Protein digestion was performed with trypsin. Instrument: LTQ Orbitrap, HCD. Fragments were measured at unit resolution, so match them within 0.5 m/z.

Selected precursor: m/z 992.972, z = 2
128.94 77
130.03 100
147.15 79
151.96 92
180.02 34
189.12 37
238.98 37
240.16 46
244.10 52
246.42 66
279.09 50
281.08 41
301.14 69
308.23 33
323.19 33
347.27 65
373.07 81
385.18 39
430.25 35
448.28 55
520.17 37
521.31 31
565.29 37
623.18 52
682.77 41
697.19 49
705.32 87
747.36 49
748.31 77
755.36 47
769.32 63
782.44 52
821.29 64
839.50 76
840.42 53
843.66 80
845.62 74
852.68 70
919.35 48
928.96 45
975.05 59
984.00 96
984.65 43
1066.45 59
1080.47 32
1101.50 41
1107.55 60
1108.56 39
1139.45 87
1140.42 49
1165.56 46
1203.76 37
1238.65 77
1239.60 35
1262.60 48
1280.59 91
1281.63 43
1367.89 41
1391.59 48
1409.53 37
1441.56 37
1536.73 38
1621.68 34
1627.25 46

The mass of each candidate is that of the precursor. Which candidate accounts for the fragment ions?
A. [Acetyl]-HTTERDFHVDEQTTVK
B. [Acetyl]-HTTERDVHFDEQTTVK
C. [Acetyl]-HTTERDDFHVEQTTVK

Answer: A ([Acetyl]-HTTERDFHVDEQTTVK). Ion types: b and y; matched: 17 for A, 14 for B and 13 for C.

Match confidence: high, 90%
Fragment matches: {"147.15": "y1", "180.02": "b1", "281.08": "b2", "347.27": "y3", "448.28": "y4", "705.32": "y6", "782.44": "b6", "919.35": "y8", "984.00": "precursor-H2O^2", "1066.45": "b8", "1165.56": "b9", "1203.76": "y10", "1262.60": "b10-H2O", "1280.59": "b10", "1281.63": "b10 iso1", "1391.59": "b11-H2O", "1409.53": "b11"}